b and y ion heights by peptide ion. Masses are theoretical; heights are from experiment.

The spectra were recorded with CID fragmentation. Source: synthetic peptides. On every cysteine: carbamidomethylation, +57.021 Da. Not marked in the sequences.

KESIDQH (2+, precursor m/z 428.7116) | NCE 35
156.077, int 130 (y1)
258.145, int 50 (b2)
284.135, int 200 (y2)
300.143, int 10 (y5^2)
345.177, int 20 (b3)
351.177, int 1000 (b6^2)
399.162, int 110 (y3)
458.261, int 10 (b4)
512.246, int 20 (y4)
573.288, int 710 (b5)
599.278, int 240 (y5)
701.346, int 110 (b6)
728.321, int 260 (y6)

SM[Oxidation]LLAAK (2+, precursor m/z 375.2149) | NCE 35
147.113, int 70 (y1)
218.150, int 170 (y2)
235.075, int 310 (b2)
289.187, int 180 (y3)
331.699, int 100 (y6^2)
348.159, int 190 (b3)
402.271, int 220 (y4)
461.243, int 70 (b4)
515.355, int 1000 (y5)
532.280, int 70 (b5)
603.317, int 60 (b6)
662.391, int 20 (y6)

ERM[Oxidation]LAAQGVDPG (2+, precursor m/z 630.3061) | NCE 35
286.151, int 10 (b2)
288.119, int 320 (y3)
344.676, int 10 (b6^2)
387.187, int 10 (y4)
408.705, int 150 (b7^2)
433.186, int 10 (b3)
437.216, int 20 (b8^2)
444.209, int 250 (y5)
486.750, int 70 (b9^2)
544.264, int 300 (b10^2)
546.270, int 60 (b4)
565.785, int 30 (y11^2)
572.267, int 230 (y6)
592.790, int 60 (b11^2)
617.308, int 140 (b5)
643.305, int 100 (y7)
688.345, int 190 (b6)
714.342, int 50 (y8)
816.403, int 600 (b7)
827.426, int 20 (y9)
873.425, int 30 (b8)
972.493, int 660 (b9)
974.461, int 30 (y10)
1087.520, int 1000 (b10)

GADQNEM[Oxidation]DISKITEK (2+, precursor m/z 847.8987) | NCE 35
244.093, int 40 (b3)
276.155, int 70 (y2)
372.151, int 60 (b4)
377.203, int 360 (y3)
467.266, int 30 (y8^2)
486.194, int 10 (b5)
490.287, int 250 (y4)
603.259, int 50 (b11^2)
605.305, int 50 (y10^2)
615.237, int 50 (b6)
618.382, int 90 (y5)
659.801, int 80 (b12^2)
662.327, int 70 (y11^2)
705.414, int 50 (y6)
710.325, int 60 (b13^2)
726.356, int 370 (y12^2)
762.272, int 170 (b7)
774.846, int 190 (b14^2)
783.869, int 530 (y13^2)
818.498, int 50 (y7)
819.388, int 1000 (y14^2)
877.299, int 20 (b8)
933.525, int 60 (y8)
990.383, int 30 (b9)
1077.415, int 20 (b10)
1080.561, int 10 (y9)
1205.510, int 140 (b11)
1318.594, int 360 (b12)
1323.646, int 200 (y11)
1419.642, int 110 (b13)
1548.685, int 130 (b14)
1566.732, int 20 (y13)

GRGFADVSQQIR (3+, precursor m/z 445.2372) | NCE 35
175.119, int 160 (y1)
208.634, int 10 (y3^2)
272.664, int 110 (y4^2)
288.203, int 310 (y2)
302.646, int 40 (b6^2)
316.180, int 750 (y5^2)
352.180, int 1000 (b7^2)
365.714, int 150 (y6^2)
395.696, int 470 (b8^2)
416.262, int 470 (y3)
418.220, int 30 (b4)
423.227, int 50 (y7^2)
459.725, int 230 (b9^2)
489.257, int 50 (b5)
523.754, int 490 (b10^2)
544.320, int 570 (y4)
580.296, int 500 (b11^2)
604.284, int 240 (b6)
631.352, int 700 (y5)
703.352, int 440 (b7)
730.421, int 20 (y6)
790.384, int 50 (b8)

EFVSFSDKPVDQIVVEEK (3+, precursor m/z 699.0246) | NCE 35
276.155, int 30 (y2)
277.118, int 60 (b2)
358.713, int 50 (y6^2)
376.187, int 40 (b3)
405.198, int 80 (y3)
422.742, int 20 (y7^2)
463.219, int 20 (b4)
480.256, int 80 (y8^2)
504.266, int 180 (y4)
578.316, int 100 (y10^2)
603.335, int 620 (y5)
610.287, int 40 (b5)
626.298, int 40 (b11^2)
642.364, int 130 (y11^2)
690.328, int 330 (b12^2)
716.419, int 180 (y6)
743.393, int 1000 (y13^2)
746.870, int 130 (b13^2)
796.404, int 70 (b14^2)
812.346, int 20 (b7)
816.928, int 430 (y14^2)
844.477, int 80 (y7)
845.938, int 90 (b15^2)
860.444, int 1000 (y15^2)
909.978, int 390 (y16^2)
940.441, int 30 (b8)
959.504, int 90 (y8)
974.981, int 30 (b17^2)
1058.573, int 20 (y9)
1136.562, int 20 (b10)
1155.626, int 30 (y10)

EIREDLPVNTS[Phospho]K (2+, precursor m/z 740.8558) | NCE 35
314.111, int 110 (y2)
399.235, int 50 (b3)
415.159, int 30 (y3)
419.707, int 10 (y7^2)
427.224, int 10 (b7^2)
528.278, int 30 (b4)
529.202, int 120 (y4)
541.742, int 70 (y9^2)
584.304, int 20 (b10^2)
619.792, int 50 (y10^2)
628.270, int 140 (y5)
643.305, int 1000 (b5)
667.803, int 20 (b11^2)
676.334, int 190 (y11^2)
725.323, int 430 (y6)
756.389, int 400 (b6)
838.407, int 240 (y7)
853.441, int 20 (b7)
952.510, int 90 (b8)
953.434, int 70 (y8)
1066.553, int 50 (b9)
1082.477, int 30 (y9)
1167.600, int 30 (b10)
1238.578, int 10 (y10)

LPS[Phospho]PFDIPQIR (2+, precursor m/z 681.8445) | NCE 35
211.144, int 50 (b2)
288.203, int 30 (y2)
313.703, int 190 (y5^2)
378.142, int 190 (b3)
416.262, int 20 (y3)
493.277, int 80 (y8^2)
513.314, int 1000 (y4)
576.776, int 130 (y9^2)
622.264, int 50 (b5)
625.302, int 430 (y10^2)
626.398, int 580 (y5)
737.291, int 370 (b6)
741.425, int 270 (y6)
850.375, int 100 (b7)
888.494, int 30 (y7)
985.547, int 400 (y8)
1075.486, int 20 (b9)
1152.545, int 30 (y9)
1188.570, int 20 (b10)

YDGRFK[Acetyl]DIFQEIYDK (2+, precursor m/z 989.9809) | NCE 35
425.203, int 60 (y3)
538.287, int 40 (y4)
639.289, int 10 (b5)
656.820, int 20 (b10^2)
667.330, int 20 (y5)
721.341, int 50 (b11^2)
777.883, int 30 (b12^2)
795.388, int 20 (y6)
809.394, int 30 (b6)
850.936, int 1000 (y13^2)
908.449, int 10 (y14^2)
916.928, int 30 (b14^2)
924.421, int 160 (b7)
942.457, int 50 (y7)
1037.505, int 70 (b8)
1055.541, int 110 (y8)
1170.568, int 20 (y9)
1184.573, int 60 (b9)
1312.632, int 50 (b10)
1441.675, int 90 (b11)
1487.742, int 10 (y11)
1554.759, int 100 (b12)
1717.822, int 30 (b13)
1832.849, int 40 (b14)

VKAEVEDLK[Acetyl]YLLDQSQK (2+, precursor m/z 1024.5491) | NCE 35
362.203, int 120 (y3)
428.250, int 50 (b4)
490.262, int 300 (y4)
527.319, int 110 (b5)
605.289, int 500 (y5)
639.359, int 30 (y10^2)
656.361, int 120 (b6)
665.866, int 10 (b11^2)
696.872, int 20 (y11^2)
718.373, int 520 (y6)
771.388, int 350 (b7)
779.922, int 10 (b13^2)
831.457, int 570 (y7)
884.472, int 280 (b8)
887.467, int 20 (b15^2)
910.967, int 20 (y15^2)
951.496, int 70 (b16^2)
975.015, int 130 (y16^2)
994.520, int 1000 (y8)
1054.578, int 570 (b9)
1164.626, int 560 (y9)
1217.641, int 430 (b10)
1277.710, int 520 (y10)
1330.725, int 400 (b11)
1392.737, int 390 (y11)
1443.809, int 420 (b12)
1521.780, int 380 (y12)
1558.836, int 380 (b13)
1620.848, int 140 (y13)
1686.895, int 100 (b14)
1749.891, int 70 (y14)
1773.927, int 40 (b15)
1820.928, int 160 (y15)